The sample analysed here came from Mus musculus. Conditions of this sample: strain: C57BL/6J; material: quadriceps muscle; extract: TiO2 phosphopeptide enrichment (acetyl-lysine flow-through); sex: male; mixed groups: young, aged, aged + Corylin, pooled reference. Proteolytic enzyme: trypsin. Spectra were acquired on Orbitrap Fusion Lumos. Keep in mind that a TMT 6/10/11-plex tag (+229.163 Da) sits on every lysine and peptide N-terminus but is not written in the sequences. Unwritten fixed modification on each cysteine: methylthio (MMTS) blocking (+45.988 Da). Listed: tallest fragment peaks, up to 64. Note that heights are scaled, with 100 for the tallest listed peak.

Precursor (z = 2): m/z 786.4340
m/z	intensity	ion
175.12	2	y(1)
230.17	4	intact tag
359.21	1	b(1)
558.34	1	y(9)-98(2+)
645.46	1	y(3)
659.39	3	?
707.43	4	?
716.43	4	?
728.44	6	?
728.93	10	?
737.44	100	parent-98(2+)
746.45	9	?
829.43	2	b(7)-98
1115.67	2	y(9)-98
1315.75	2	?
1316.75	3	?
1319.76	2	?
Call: EGGSSLS[Phospho]IKR (very weak, 35%); else EGGS[Phospho]SLSIKR (very weak, 30%); else EGGSS[Phospho]LSIKR (very weak, 25%)
Protein: Insulin receptor (Insr, P15208) | Precursor neutral mass: 1570.853 Da